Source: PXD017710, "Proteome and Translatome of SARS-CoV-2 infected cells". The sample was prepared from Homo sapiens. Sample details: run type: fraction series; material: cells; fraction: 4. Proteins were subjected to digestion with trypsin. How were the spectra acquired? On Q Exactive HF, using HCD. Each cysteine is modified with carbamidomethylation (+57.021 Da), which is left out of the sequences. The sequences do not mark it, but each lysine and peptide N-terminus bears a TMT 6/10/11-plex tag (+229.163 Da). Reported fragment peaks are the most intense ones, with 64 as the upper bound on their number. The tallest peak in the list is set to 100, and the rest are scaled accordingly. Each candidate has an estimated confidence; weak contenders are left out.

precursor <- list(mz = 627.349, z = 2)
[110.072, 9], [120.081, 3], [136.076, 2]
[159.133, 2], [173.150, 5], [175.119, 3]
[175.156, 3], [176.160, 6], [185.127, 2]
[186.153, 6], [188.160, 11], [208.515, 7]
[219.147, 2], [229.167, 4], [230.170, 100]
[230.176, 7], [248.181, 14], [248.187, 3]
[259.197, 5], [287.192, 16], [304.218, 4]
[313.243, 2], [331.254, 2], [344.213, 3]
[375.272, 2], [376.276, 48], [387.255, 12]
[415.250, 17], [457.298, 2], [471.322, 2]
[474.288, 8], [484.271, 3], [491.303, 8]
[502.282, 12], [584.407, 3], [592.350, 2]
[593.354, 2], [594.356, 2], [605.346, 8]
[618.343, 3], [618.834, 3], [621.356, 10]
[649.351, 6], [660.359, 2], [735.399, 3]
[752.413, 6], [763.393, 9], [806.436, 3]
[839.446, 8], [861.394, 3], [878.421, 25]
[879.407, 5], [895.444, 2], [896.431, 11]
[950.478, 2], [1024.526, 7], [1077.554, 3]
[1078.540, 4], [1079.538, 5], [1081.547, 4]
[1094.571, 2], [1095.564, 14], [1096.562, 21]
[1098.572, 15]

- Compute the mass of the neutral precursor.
  The calculation (m/z − 1.00728) × 2 returns 1252.683 Da.

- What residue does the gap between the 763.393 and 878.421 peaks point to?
  Gap of 115.028 observed, consistent with residue mass 115.027 for aspartate (D).

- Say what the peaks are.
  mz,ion
230.17,intact tag
376.28,y1+
878.42,b6+
415.25,b2+
287.19,b1+
502.28,b3+
387.26,a2+
621.36,a4+
763.39,b5+
474.29,a3+
491.30,y2+
605.35,y3+
839.45,y5+
752.41,y4+
649.35,b4+
259.20,a1+
120.08,F immonium
735.40,a5+
861.39,b6-NH3+
618.83,parent-NH3++
618.34,parent-H2O++
484.27,b3-H2O+
950.48,y6-NH3+

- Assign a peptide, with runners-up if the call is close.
  GQSFNDK
Posterior probability: 99%

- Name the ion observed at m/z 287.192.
  The annotation at m/z 287.192 is b1+, which stands for the first residue (G), charge 1+.

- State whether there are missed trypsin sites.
  No site was missed.

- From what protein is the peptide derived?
  Isoform 2 of Disks large homolog 1 (DLG1, Q12959-2), residues 668 to 674.